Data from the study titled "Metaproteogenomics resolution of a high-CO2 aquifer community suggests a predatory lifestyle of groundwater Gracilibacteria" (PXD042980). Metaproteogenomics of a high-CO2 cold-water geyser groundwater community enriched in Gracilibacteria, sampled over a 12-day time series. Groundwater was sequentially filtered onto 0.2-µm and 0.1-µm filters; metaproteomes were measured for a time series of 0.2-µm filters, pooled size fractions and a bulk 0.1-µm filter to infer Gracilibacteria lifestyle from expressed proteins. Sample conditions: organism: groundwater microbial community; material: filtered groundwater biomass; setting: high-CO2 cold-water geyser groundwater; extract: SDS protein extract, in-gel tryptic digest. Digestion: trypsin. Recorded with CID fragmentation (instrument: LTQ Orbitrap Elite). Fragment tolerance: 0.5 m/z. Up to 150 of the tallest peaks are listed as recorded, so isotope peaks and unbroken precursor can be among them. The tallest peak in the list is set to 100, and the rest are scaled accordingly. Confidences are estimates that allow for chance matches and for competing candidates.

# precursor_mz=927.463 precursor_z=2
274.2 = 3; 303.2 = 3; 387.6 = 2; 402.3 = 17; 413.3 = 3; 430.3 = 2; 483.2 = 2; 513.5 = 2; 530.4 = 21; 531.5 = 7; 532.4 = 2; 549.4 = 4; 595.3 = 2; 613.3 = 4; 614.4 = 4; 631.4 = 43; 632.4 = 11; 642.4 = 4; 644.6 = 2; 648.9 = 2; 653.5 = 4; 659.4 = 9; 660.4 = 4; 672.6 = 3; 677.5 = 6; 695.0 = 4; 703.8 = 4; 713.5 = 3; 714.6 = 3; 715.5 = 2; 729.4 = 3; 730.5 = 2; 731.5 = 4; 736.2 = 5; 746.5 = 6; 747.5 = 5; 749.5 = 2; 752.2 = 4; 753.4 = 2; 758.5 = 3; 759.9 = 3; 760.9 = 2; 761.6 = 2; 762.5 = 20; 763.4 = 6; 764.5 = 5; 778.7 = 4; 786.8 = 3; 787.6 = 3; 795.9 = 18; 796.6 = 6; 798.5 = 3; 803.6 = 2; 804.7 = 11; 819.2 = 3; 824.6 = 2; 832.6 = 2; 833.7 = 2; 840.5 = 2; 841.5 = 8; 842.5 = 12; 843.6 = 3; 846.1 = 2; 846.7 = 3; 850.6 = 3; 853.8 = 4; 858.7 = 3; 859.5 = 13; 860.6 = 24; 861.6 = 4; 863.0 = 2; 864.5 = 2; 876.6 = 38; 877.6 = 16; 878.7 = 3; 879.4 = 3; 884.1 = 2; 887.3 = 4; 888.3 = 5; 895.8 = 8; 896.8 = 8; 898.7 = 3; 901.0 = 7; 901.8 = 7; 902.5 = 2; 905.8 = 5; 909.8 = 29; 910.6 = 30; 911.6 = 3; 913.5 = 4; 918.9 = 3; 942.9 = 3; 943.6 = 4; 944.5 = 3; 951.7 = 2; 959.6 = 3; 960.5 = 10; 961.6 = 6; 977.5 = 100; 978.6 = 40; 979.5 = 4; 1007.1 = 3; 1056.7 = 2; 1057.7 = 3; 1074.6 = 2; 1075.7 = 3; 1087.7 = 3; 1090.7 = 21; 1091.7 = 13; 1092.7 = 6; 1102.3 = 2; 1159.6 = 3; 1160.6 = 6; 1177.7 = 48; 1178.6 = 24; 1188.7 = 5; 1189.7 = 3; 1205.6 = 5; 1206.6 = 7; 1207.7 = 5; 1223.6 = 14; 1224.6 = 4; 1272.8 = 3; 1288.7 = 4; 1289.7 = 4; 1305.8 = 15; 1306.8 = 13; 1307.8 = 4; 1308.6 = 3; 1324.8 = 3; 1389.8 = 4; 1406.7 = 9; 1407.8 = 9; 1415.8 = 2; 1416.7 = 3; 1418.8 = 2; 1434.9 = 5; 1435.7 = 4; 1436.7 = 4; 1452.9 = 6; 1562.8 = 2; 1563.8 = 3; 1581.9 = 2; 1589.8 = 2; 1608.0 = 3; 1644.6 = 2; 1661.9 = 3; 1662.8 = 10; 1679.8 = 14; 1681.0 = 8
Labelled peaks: 402.3 is y_3+ +QVR, 530.4 is y_4+ +Q, 631.4 is y_5+ +T, 762.5 is y_6+ +M, 876.6 is y_7+ +N, 977.5 is y_8+ +T, 1090.7 is y_9+ +I, 1177.7 is y_10+ +S, 1305.8 is y_11+ +Q, 1406.7 is y_12+ +T, 804.7 is y_14++ +SN, 549.4 is b_5+, 677.5 is b_6+ +Q, 877.6 is b_8+ +SI, 1223.6 is b_11+ +TNM, 1324.8 is b_12+ +T, 1679.8 is b_15+ +QQV, 614.4 is y_5-NH3+, 959.6 is y_8-H2O+, 1288.7 is y_11-NH3+, 430.3 is b_4-H2O+, 659.4 is b_6-H2O+, 746.5 is b_7-H2O+, 1074.6 is b_10-H2O+, 1075.7 is b_10-NH3+, 1205.6 is b_11-H2O+, 1206.6 is b_11-NH3+, 1562.8 is b_14-H2O+, 1563.8 is b_14-NH3+, 1661.9 is b_15-H2O+, 1662.8 is b_15-NH3+, 859.5 is b_8-H2O+ or y_7-NH3+, 960.5 is b_9-H2O+ or y_8-NH3+, 632.4 is y_5+ iso1, 763.4 is y_6+ iso1, 878.7 is b_8+ iso1, 1091.7 is y_9+ iso1, 1178.6 is y_10+ iso1, 1207.7 is b_11-NH3+ iso1, 1224.6 is b_11+ iso1, 1289.7 is y_11-NH3+ iso1, 1306.8 is y_11+ iso1, 1407.8 is y_12+ iso1, 1681.0 is b_15+ iso1
Top hit: FVSNTQSITNMTQQVR
Conf.: 0.99
Modifications: none
Matched intensity: 54%
Backbone bonds with an ion: 12 of 15
Precursor neutral mass: 1852.911 Da
Residues whose order the peaks leave open: F1-V2, S3-N4, Q14-V15